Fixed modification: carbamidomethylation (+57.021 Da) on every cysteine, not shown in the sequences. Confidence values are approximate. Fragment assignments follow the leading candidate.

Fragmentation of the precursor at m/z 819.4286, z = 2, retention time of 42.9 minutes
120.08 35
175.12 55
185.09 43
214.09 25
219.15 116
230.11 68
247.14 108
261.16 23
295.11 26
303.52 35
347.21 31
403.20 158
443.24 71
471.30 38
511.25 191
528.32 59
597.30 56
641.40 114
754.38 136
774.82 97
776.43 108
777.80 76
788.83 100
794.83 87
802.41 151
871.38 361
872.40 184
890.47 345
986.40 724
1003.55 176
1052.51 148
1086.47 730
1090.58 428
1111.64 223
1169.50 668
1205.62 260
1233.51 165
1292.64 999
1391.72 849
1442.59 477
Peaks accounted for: y1 +R = 175.12, y7 = 776.43, y8 +N = 890.47, y9 +L = 1003.55, y10 +S = 1090.58, y11 +D = 1205.62, y12 +S = 1292.64, y13 +V = 1391.72, b2 +FV = 247.14, y4-NH3 = 471.30, a2 = 219.15, imm(F) = 120.08
Possible sequences:
  FVVSDSLNSNSVTLR (prob. 99%)
Modified residues: none | Elemental formula: C70H116N20O25 | Calculated monoisotopic mass: 1636.8420 Da | Precursor error: +0.4 ppm | Intensity explained: 40% | Bonds covered: 8 of 14 | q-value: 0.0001 | Protein: Protein kinase domain-containing protein (CHLRE_13g566450v5, A0A2K3CZC6) | Location: 208-222 | Measured neutral mass: 1636.843 Da

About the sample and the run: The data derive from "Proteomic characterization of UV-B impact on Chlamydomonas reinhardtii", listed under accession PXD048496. The sample was taken from Chlamydomonas reinhardtii. Experimental condition: material: cells, membrane-enriched pellet; treatment: control (UV-B blocked); time: 16 h; medium: High Salt Medium. For digestion, trypsin was used. Spectra were acquired on Q Exactive HF.